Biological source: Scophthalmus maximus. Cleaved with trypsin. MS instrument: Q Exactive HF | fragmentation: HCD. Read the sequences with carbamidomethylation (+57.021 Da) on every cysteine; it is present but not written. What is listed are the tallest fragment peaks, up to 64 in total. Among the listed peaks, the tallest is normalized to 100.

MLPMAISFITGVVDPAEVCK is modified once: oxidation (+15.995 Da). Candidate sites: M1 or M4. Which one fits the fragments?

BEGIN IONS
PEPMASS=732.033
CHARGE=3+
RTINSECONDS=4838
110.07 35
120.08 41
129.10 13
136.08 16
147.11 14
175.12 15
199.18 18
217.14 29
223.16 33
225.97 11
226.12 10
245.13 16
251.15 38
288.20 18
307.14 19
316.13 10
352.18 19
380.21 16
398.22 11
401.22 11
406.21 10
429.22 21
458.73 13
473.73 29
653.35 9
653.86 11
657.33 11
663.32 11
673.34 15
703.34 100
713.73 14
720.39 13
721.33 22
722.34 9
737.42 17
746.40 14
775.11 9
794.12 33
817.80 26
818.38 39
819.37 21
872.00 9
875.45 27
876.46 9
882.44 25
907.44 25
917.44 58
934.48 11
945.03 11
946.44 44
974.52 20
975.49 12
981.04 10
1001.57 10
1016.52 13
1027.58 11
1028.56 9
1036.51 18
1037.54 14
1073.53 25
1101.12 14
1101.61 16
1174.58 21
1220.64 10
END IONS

It sits on M4: MLPM[Oxidation]AISFITGVVDPAEVCK. b2 at 245.13 and y18^2+ at 975.49: consistent with M4, not with M1.

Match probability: 90%
Ion assignments: 147.11 = y1; 307.14 = y2; 406.21 = y3; 703.34 = y6; 352.18 = y6^2+; 818.38 = y7; 917.44 = y8; 1016.52 = y9; 1073.53 = y10; 1174.58 = y11; 975.49 = y18^2+; 245.13 = b2; 673.34 = b6; 907.44 = b8; 129.10 = y1-18; 217.14 = a2; 316.13 = int. PM[Oxidation]A; 429.22 = int. LPM[Oxidation]A; 663.32 = int. PM[Oxidation]AISF; 120.08 = imm. F